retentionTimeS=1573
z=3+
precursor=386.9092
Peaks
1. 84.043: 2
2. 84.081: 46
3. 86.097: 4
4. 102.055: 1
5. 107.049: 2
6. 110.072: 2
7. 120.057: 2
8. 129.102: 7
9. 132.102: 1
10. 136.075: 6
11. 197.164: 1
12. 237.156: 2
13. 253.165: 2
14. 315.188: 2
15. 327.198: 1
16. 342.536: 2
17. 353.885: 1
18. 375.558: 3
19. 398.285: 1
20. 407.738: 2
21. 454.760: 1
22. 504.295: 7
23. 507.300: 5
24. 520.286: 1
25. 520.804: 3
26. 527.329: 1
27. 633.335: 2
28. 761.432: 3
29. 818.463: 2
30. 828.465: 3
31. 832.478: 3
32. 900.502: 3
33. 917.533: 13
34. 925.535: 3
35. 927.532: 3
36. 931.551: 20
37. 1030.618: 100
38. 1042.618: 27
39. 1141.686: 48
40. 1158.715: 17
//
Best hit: KIRKEMRVV
Probability: 0.99
Not ruled out: none found
Formula: C50H95N17O12S | Calculated monoisotopic mass: 1157.7067 Da | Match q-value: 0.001 | Protein match: Charged multivesicular body protein 3 (CHMP3, Q9Y3E7) | Precursor neutral mass: 1157.706 Da | Residues whose order the peaks leave open: M6-V9
Explained peaks: imm. E-H2O 84.043, imm. K-NH3 84.081, imm. L/I 86.097, imm. E 102.055, b3 398.285, y4 504.295, y8-NH3²⁺ 507.300, internal-IRKE 527.329, y5 633.335, y6 761.432, y7-NH3 900.502, y7 917.533, b7-NH3 925.535, y8 1030.618, precursor 1158.715

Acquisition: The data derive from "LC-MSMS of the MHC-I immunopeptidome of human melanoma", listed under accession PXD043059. Sample organism: Homo sapiens. Conditions of this sample: extract: MHC class I immunoprecipitated peptides. Digestion protocol: none (no protease). Acquired on orbitrap.